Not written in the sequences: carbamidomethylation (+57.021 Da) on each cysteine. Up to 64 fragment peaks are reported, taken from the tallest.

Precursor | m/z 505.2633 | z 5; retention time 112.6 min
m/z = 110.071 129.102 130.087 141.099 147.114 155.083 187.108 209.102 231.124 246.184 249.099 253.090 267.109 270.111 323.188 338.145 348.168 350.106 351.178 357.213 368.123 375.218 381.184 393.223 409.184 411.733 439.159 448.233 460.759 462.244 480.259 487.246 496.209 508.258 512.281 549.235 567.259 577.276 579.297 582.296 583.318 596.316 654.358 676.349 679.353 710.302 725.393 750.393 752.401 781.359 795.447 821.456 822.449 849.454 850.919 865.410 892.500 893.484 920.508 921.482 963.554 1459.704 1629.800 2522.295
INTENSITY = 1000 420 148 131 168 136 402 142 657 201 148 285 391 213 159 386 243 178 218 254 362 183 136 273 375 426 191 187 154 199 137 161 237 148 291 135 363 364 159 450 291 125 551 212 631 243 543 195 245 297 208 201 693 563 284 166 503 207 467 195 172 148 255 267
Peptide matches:
1) DVKHN[+0.9840]DAPGVRPGDLGAPAAAHEVK (90%)
Molecular formula: C108H172N34O36
Calculated monoisotopic mass: 2521.2673 Da
Precursor error: +5.1 ppm
Bonds covered: 13 of 24
Observed mass: 2521.280 Da
What each peak is: 110.071: imm(H); 129.102: y1-H2O; 130.087: y1-NH3; 147.114: y1; 187.108: a2; 246.184: y2; 270.111: PGD internal; 338.145: AHE internal; 351.178: AAAH internal; 357.213: y3-H2O; 368.123: HN[+0.9840]D internal; 375.218: y3; 409.184: AAHE internal; 411.733: y8^2; 439.159: HN[+0.9840]DA internal; 448.233: PAAAH internal; 462.244: b4-H2O; 480.259: b4; 512.281: y4; 577.276: b5-H2O; 583.318: y5; 654.358: y6; 710.302: b6; 725.393: y7; 781.359: b7; 822.449: y8; 850.919: b17^2; 893.484: y9; 1459.704: b14; 1629.800: b16

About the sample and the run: Embryos from imbibed half-grains were extracted in 8 M urea, digested with Lys-C and trypsin, and SDB-XC desalted. Phosphopeptides were enriched by HAMMOC titania tips and analysed by LC-MS/MS on a TripleTOF 5600. Protease used: trypsin. Instrument = TripleTOF 5600.